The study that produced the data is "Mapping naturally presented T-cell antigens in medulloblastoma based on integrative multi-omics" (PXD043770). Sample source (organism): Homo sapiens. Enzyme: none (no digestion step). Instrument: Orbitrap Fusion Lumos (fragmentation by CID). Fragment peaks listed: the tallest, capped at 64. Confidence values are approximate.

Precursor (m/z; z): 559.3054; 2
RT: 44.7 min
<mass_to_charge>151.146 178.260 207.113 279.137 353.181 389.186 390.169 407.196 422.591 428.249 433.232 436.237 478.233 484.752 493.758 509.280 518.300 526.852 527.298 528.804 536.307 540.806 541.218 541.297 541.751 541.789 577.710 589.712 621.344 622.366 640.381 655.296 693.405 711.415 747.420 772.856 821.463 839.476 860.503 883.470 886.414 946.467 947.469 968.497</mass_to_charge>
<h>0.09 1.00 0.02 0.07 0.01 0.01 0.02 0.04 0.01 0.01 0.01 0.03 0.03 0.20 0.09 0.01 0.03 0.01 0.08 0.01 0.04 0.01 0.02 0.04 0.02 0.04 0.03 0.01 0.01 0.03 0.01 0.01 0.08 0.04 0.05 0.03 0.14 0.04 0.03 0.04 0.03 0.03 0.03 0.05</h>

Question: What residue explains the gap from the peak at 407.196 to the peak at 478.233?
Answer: The spacing comes out at 71.037. That corresponds to alanine (A), residue mass 71.037.

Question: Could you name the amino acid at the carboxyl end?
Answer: Leucine or isoleucine, i.e. L/I.

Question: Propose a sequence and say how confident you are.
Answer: EQIRLAQM[Oxidation]I, 99%

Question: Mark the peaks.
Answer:
279.137	y2
353.181	b3-H2O
389.186	y3-H2O
390.169	y3-NH3
407.196	y3
478.233	y4
484.752	b8-H2O^2+
493.758	b8^2+
509.280	b4-H2O
527.298	b4
622.366	b5-H2O
640.381	b5
693.405	b6-H2O
711.415	b6
747.420	y6
821.463	b7-H2O
839.476	b7
860.503	y7
968.497	b8-H2O

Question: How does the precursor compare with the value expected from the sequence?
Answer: The calculated m/z equals 559.3053; accordingly, the error equals +0.1 ppm.

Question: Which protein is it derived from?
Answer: Ubiquitin-associated protein 2-like (UBAP2L, Q14157), residues 34 to 42.